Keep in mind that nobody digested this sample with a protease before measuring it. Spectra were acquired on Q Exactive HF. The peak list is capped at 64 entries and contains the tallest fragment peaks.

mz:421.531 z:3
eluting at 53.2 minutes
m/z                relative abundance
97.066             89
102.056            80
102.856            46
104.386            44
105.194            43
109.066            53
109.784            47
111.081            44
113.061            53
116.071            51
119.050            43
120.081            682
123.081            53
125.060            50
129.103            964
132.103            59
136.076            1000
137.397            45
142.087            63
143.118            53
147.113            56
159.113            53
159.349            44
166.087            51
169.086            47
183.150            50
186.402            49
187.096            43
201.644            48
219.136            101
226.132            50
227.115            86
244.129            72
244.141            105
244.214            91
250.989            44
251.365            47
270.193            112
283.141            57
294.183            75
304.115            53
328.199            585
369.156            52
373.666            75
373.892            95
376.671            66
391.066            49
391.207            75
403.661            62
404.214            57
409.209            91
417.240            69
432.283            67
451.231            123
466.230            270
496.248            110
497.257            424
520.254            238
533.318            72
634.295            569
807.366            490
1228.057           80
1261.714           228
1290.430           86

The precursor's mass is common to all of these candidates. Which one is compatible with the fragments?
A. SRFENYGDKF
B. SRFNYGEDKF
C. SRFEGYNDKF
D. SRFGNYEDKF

A

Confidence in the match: 99%
Fragment matches:
y1: 166.087
y2: 294.183
y3: 409.209
y4: 466.230
b2: 244.141
b3: 391.207
b4: 520.254
b5: 634.295
b2-H2O: 226.132
b2-NH3: 227.115
imm. E: 102.056
imm. F: 120.081
imm. Y: 136.076